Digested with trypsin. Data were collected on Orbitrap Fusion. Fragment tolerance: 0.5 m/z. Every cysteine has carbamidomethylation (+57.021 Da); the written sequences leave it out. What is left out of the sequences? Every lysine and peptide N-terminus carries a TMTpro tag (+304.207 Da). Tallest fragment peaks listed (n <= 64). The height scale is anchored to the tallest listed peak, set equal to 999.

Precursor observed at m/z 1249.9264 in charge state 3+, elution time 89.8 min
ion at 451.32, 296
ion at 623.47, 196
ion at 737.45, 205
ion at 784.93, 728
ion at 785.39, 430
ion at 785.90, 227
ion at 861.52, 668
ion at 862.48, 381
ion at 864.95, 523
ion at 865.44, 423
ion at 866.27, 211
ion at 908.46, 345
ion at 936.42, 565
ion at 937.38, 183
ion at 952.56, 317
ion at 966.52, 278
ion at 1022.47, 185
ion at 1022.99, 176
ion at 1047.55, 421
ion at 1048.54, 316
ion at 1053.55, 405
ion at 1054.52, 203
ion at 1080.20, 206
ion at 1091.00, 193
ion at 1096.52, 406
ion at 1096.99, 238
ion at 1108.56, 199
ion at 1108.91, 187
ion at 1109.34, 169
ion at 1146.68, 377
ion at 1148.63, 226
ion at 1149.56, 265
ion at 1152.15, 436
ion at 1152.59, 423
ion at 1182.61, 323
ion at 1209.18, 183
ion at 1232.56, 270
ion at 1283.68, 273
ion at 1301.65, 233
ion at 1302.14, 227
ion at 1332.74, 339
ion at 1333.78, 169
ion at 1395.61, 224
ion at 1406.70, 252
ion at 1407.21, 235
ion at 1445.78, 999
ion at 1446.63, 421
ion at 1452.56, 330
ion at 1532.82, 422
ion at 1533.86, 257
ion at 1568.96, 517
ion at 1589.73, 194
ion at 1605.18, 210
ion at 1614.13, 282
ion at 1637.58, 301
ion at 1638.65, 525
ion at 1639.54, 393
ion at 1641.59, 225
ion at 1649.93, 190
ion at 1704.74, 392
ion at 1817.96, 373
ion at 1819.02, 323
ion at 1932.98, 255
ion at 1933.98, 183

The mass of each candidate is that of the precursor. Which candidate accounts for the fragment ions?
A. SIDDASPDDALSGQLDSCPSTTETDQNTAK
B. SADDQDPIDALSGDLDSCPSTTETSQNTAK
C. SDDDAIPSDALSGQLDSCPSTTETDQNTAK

Option B, SADDQDPIDALSGDLDSCPSTTETSQNTAK. Ion types: b and y; matched: 4 for A, 27 for B and 4 for C.

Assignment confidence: high
Peaks accounted for:
* 1445.78 = b11
* 784.93 = y12++
* 936.42 = b6
* 864.95 = y13++
* 1568.96 = y12
* 1152.15 = y19++
* 865.44 = y5
* 1532.82 = b12
* 1446.63 = b11 M+1
* 1053.55 = y7
* 1704.74 = b14
* 1146.68 = b8
* 1817.96 = b15
* 908.46 = y14++ or a6
* 1332.74 = b10
* 1182.61 = y8 or b20++
* 1819.02 = b15 M+1
* 952.56 = y6
* 451.32 = y1
* 1614.13 = b28++
* 1283.68 = y9 or b22++
* 1533.86 = b12 M+1
* 1932.98 = b16
* 1406.70 = y24++
* 1301.65 = y22++
* 866.27 = y5 M+1
* 1080.20 = y17++
* 737.45 = y4
* 1054.52 = y7 M+1
* 1108.56 = y18++
* 623.47 = y3
* 1589.73 = b13
* 1022.47 = y16++
* 1933.98 = b16 M+1
* 937.38 = b6 M+1
* 1333.78 = b10 M+1